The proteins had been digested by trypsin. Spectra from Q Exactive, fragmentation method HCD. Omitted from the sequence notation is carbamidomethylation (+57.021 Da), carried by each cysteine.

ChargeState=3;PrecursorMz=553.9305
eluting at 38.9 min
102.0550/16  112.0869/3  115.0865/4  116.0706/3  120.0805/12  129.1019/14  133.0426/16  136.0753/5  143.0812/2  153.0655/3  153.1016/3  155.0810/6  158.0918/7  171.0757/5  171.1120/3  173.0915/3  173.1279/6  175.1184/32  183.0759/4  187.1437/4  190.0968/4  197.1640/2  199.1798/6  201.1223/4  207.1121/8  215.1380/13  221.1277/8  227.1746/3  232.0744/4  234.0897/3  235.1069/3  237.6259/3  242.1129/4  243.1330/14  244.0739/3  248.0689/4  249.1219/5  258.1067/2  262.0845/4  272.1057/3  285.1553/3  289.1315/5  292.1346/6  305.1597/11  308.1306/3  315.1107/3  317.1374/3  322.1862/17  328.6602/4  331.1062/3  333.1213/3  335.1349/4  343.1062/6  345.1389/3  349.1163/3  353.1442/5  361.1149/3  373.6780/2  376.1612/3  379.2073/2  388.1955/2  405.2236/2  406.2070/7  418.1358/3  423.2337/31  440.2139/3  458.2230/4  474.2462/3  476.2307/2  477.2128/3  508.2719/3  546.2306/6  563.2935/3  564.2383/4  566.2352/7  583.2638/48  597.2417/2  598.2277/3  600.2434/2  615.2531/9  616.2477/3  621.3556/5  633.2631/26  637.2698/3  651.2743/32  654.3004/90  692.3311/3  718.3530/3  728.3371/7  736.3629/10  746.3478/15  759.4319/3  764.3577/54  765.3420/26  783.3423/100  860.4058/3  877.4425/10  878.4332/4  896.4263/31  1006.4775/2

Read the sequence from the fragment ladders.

The precursor ion (m/z 553.9305, charge 3+) has a neutral mass of 1658.770 Da.

y series, read from the C-terminus, beginning at water plus a proton (19.018):
y1 175.1184: +156.1006 = R
y2 322.1862: +147.0678 = F
y3 423.2337: +101.0475 = T
y4 583.2638: +160.0301 = C(+57.02)
y5 654.3004: +71.0366 = A
y6 783.3423: +129.0419 = E
y7 896.4263: +113.0840 = L/I
Intact peptide (MH+) less the final y ion: 763.35 = a gap, not read here

b-ion ladder, read starting at the N-terminus, from a single proton (1.007):
b2 289.1315: +288.1242 = a gap that could be C(+57.02) + K
b3 376.1612: +87.0297 = S
b4 477.2128: +101.0516 = T
b5 564.2383: +87.0255 = S
b6 651.2743: +87.0360 = S
b7 764.3577: +113.0834 = L/I
b8 877.4425: +113.0848 = L/I
b9 1006.4775: +129.0350 = E

These singly charged ions give only part of the sequence: <gap 288.1242>STSSLLEACTFR. Leu and Ile weigh the same, so both are written L.

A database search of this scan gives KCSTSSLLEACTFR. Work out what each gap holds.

288.1242 = KC(+57.02) (calculated 288.126)
Peptide mass: 1658.776 Da (calculated).

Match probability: 99%
Fragment assignments: 175.1184 -> y1 +R | 322.1862 -> y2 +F | 423.2337 -> y3 +T | 583.2638 -> y4 +C | 292.1346 -> y4 2+ | 654.3004 -> y5 +A | 783.3423 -> y6 +E | 896.4263 -> y7 +L | 289.1315 -> b2 +KC | 376.1612 -> b3 +S | 477.2128 -> b4 +T | 564.2383 -> b5 +S | 651.2743 -> b6 +S | 764.3577 -> b7 +L | 877.4425 -> b8 +L | 1006.4775 -> b9 +E | 158.0918 -> y1-NH3 | 305.1597 -> y2-NH3 | 405.2236 -> y3-H2O | 406.2070 -> y3-NH3 | 566.2352 -> y4-NH3 | 637.2698 -> y5-NH3 | 272.1057 -> b2-NH3 | 546.2306 -> b5-H2O | 633.2631 -> b6-H2O | 317.1374 -> b6-H2O 2+ | 746.3478 -> b7-H2O | 373.6780 -> b7-H2O 2+ | 736.3629 -> a7 | 173.1279 -> internal SL-CO | 199.1798 -> internal LL-CO | 201.1223 -> internal SL | 215.1380 -> internal LE-CO | 221.1277 -> internal TF-CO | 227.1746 -> internal LL | 232.0744 -> internal AC | 234.0897 -> internal CT-CO | 243.1330 -> internal LE | 244.0739 -> internal CT-H2O | 248.0689 -> internal CS | 249.1219 -> internal TF | 262.0845 -> internal CT | 315.1107 -> internal ACT-H2O | 331.1062 -> internal CST-H2O | 333.1213 -> internal ACT | 343.1062 -> internal EAC-H2O | 349.1163 -> internal CST | 361.1149 -> internal EAC | 102.0550 -> immonium E | 112.0869 -> immonium R-NH3 | 120.0805 -> immonium F | 133.0426 -> immonium C(cam)